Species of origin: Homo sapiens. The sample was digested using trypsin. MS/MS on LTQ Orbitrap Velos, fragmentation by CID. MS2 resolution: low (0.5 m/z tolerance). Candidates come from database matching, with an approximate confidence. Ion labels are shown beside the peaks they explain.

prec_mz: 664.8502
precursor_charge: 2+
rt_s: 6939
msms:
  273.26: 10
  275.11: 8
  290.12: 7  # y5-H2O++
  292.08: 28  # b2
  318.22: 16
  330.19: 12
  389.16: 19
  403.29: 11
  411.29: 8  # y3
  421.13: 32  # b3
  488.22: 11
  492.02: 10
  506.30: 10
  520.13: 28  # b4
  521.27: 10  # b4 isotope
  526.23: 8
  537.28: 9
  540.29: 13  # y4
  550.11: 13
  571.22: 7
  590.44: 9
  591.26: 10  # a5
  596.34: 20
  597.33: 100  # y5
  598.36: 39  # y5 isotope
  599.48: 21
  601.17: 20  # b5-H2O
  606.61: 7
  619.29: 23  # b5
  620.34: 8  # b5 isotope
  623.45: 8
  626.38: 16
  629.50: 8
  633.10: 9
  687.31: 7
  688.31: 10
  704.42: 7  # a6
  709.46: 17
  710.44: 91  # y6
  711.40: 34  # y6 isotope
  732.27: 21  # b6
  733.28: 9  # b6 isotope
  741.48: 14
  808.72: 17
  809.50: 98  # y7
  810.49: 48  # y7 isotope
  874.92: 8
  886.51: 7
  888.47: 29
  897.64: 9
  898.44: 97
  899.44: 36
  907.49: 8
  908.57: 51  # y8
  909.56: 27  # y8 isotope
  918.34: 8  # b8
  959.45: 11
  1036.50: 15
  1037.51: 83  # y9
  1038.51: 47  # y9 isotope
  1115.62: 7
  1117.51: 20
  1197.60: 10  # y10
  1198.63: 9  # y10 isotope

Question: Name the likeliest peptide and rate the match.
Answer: MC(cam)EVVLGEFLK(+4)
How sure: confident
Could also be: nothing close

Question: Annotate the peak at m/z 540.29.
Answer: Peak m/z 540.29 -> y4: the last 4 residues (EFLK), charge 1+.